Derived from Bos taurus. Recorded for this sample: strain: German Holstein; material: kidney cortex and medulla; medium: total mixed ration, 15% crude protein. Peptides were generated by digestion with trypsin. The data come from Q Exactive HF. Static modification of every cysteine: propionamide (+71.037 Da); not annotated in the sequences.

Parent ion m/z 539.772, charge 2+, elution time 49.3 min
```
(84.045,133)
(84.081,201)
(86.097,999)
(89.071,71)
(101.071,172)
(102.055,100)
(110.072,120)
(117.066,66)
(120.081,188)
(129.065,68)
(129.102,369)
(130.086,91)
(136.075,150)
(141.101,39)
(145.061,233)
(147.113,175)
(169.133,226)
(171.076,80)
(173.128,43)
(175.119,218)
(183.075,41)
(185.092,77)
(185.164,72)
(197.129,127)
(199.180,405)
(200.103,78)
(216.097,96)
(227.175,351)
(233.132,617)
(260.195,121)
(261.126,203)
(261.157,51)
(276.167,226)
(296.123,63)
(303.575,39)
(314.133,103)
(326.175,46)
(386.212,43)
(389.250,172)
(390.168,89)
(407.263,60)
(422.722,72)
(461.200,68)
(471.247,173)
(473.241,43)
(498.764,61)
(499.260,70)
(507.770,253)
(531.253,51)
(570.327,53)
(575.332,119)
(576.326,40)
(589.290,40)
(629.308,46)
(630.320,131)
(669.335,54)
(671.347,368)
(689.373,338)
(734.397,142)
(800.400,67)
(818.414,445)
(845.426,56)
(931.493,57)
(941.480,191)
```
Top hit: M(+15.99)LENWITR
Confidence: almost certain
Mods: oxidation on M1
Explained intensity: 43%
Cleavages seen: 7 of 7
Protein match: Glutamyl aminopeptidase (ENPEP, Q32LQ0)
Neutral mass: 1077.529 Da
Order not shown by the fragments: none
Assigned peaks:
ion	m/z
y1 +R	175.119
y2 +T	276.167
y3 +I	389.250
y4 +W	575.332
y5 +N	689.373
y6 +E	818.414
y7 +L	931.493
b2 +M(+15.99)L	261.126
b3 +E	390.168
y6-H2O	800.400
b2-CH4SO	197.129
a2	233.132
parent-CH4SO(2+)	507.770
parent-NH3(2+)	531.253
immonium E-H2O	84.045
immonium L/I	86.097
immonium E	102.055